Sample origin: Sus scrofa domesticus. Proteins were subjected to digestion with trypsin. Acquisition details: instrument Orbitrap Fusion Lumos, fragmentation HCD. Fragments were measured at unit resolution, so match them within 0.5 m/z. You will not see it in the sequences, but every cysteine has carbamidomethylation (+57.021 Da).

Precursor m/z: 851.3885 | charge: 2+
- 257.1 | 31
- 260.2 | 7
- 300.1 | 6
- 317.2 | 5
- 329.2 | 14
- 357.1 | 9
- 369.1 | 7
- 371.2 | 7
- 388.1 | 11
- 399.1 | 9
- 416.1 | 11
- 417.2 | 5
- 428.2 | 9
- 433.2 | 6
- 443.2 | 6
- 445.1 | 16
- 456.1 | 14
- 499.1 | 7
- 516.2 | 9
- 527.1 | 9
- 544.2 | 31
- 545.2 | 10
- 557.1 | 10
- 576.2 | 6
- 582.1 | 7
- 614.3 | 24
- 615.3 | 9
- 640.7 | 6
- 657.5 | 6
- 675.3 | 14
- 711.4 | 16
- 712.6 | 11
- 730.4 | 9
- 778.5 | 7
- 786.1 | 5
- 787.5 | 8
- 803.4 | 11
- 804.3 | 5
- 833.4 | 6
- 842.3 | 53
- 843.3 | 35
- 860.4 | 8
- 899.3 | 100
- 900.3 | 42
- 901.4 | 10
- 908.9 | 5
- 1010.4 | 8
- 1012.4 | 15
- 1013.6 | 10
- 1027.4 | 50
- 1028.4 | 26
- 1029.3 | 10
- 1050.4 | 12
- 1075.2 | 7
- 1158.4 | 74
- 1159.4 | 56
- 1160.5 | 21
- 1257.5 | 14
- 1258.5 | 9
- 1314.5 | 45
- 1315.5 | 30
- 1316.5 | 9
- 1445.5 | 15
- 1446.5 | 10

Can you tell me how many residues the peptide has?
17 residues.

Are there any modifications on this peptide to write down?
The answer is no.

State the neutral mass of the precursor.
In daltons, 1700.762, from (m/z − 1.00728) × 2.

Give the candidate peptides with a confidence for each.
{"GAQMGVMQGPMGPMGPR": "99%"}

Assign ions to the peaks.
b3 257.1, y3 329.2, b4-17 371.2, b4 388.1, b5-17 428.2, y4-17 443.2, b5 445.1, a6 516.2, b6-17 527.1, b6 544.2, b6 isotope 545.2, y5 557.1, y6 614.3, y6 isotope 615.3, b7 675.3, b8-17 786.1, y15^2 787.5, b8 803.4, b8 isotope 804.3, b9 860.4, y9 899.3, y9 isotope 900.3, y10-17 1010.4, y10 1027.4, y10 isotope 1028.4, y11 1158.4, y11 isotope 1159.4, y12 1257.5, y12 isotope 1258.5, y13 1314.5, y13 isotope 1315.5, y14 1445.5, y14 isotope 1446.5

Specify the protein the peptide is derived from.
Collagen type II alpha 1 chain (COL2A1, A0A8D0WGK8), residues 193 to 209; number of other genes with the same peptide: 3.

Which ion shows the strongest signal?
m/z 899.3: y9, the last 9 residues (GPMGPMGPR), charge 1+.

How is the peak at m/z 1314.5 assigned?
Ion y13 is the peak at m/z 1314.5: the last 13 residues (GVMQGPMGPMGPR), charge 1+.